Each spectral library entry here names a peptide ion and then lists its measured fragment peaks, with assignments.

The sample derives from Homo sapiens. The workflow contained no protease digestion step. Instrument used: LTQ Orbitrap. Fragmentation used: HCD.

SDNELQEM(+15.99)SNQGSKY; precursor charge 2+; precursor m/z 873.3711
126.054(30)|129.102(100)|136.075(37) Imm-Y|138.054(67)|151.100(29)|151.107(40)
151.122(31)|203.065(25) b2+|204.086(54)|244.091(61) int. NE|299.097(20) b3-H2O+|310.174(29) y2+
317.107(21) b3+|429.124(32) b4-NH3+|446.148(99) b4+|454.228(30) y4+|514.212(29)|559.233(24) b5+
565.261(22) y5-NH3+|695.808(20)|696.327(23) y6+|755.979(20)|776.417(29)|783.360(50) y7+
804.620(24)|825.396(20)|849.603(22)|866.392(20) y8-CH4SO+|930.395(37) y8+|977.426(20)
995.440(36) y9-CH4SO+|1041.427(20) y9-H2O+|1059.439(78) y9+|1106.467(26)|1123.484(21)|1170.470(44) y10-NH3+
1187.492(60) y10+|1236.586(34)|1300.571(23) y11+|1301.580(29) y11+ 13C
How sure: 99%

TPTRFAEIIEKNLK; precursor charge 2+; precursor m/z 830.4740
129.102(77) y1-H2O+|136.075(25)|147.112(20) y1+|200.139(21) int. NL-CO|228.133(10) int. NL|240.133(32)
260.196(24) y2+|357.211(16) y3-NH3+|374.238(61) y3+|502.333(29) y4+|561.266(14)|631.374(16) y5+
643.860(13) b11++|670.355(11)|678.368(16)|678.863(19)|691.872(41) b12-H2O++|692.369(44) b12-NH3++
692.862(12)|700.876(65) b12++|757.422(34) b13++|799.944(13)|803.401(53) b7+|808.460(70)
812.959(12)|821.467(15) prec-H2O++|821.962(50) prec-NH3++|916.487(58) b8+|985.540(14)|1001.574(28) a9+
1029.568(76) b9+|1099.608(20)|1114.586(15)|1130.613(26) a10+|1158.610(100) b10+|1175.637(46)
1242.688(21)|1267.736(13)|1286.706(63) b11+|1400.761(14)
How sure: 99%

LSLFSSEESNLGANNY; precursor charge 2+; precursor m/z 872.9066
120.080(31) Imm-F|136.075(87) Imm-Y|173.128(23) a2+|182.080(19) y1+|184.072(15) int. SN-H2O|186.087(14) int. AN
201.122(41) b2+|202.081(13) int. SN|212.066(15)|229.092(38) int. NN|233.163(18) int. LF-CO|243.108(13) int. GAN
245.112(21)|261.159(13) int. LF|262.070(35)|279.096(36) y2-NH3+|296.122(43) y2+|296.195(100) b3-H2O+
314.205(23) b3+|348.190(17) int. SLF|357.149(17) int. GANN|358.134(22)|376.111(25)|393.138(30) y3-NH3+
410.164(22) y3+|417.213(14)|433.279(19) a4+|447.149(12)|461.272(13) b4+|476.175(41)
493.203(13)|504.169(13)|521.197(24) y5-NH3+|651.303(13) y6+|747.309(17)|893.417(16) b8+
894.371(15)|1076.483(18) b10-H2O+|1094.493(21) b10+|1207.581(26) b11+
How sure: 99%

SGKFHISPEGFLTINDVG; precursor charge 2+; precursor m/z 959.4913
120.080(49) Imm-F|129.102(41)|136.075(20)|138.054(17)|187.143(60) int. LT-CO|215.138(45) int. LT
227.101(20) int. PE|230.076(54) int. ND|284.122(18) int. PEG|301.149(19)|329.143(44) int. NDV|343.160(51) int. IND
420.221(17) b4+|444.208(35) int. TIND|529.285(19) a5+|557.281(43) b5+|580.297(21)|594.292(34) b11++
627.313(17)|636.839(20)|642.371(22) a6+|645.318(18) int. PEGFLT|650.834(22) b12++|651.339(33) b12++ 13C
670.366(100) b6+|692.355(49) b13-H2O++|701.358(53) b13++|749.396(20) b14-NH3++|757.396(75) b7+|872.439(30) b16++
983.493(29) b9+|1040.510(20) b10+|1041.511(21) b10+ 13C|1074.504(17)|1159.579(17) a11+|1187.580(78) b11+
1300.661(73) b12+|1383.695(46) b13-H2O+|1401.717(36) b13+|1514.793(36) b14+
How sure: 99%